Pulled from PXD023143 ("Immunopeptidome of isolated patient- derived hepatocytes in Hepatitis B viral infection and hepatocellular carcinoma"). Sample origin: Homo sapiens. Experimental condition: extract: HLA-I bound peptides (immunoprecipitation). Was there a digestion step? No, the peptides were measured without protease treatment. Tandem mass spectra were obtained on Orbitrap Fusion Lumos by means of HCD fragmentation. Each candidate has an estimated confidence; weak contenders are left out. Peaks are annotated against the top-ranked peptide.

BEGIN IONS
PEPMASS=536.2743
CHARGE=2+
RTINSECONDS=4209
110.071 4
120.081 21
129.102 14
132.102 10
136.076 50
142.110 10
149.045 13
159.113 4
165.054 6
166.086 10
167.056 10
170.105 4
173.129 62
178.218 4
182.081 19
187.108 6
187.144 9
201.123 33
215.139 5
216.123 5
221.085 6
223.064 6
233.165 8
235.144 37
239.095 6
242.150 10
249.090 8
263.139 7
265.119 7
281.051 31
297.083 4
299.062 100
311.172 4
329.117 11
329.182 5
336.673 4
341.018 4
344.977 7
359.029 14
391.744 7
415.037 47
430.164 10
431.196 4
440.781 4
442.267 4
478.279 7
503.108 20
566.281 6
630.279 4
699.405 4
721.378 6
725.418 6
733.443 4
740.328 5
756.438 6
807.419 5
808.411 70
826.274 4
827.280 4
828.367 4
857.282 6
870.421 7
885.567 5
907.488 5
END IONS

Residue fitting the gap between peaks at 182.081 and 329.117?
Peak-to-peak difference 147.036; matches methionine (M) with oxidation, residue mass 147.035.

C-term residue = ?
It is tyrosine (Y).

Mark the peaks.
y1 +Y 182.081, y2 +M[Oxidation] 329.117, y3 +T 430.164, y5 +SL 630.279, b2 +TV 201.123, b4 +IQ 442.267, y2-64 265.119, y5-64 566.281, y6-18 740.328, y7-64 807.419, b7-18 725.418, a2 173.129, internal IQS-18 311.172, internal IQS 329.182, imm(Y) 136.076

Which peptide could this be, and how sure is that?
1) TVIQSLTM[Oxidation]Y (secure)

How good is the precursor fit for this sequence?
Since the calculated m/z is 536.2732, the error works out to +2.1 ppm.

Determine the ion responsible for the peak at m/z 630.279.
The signal at m/z 630.279 is annotated y5: the last 5 residues (SLTMY), charge 1+.

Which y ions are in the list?
y1, y2, y3 and y5.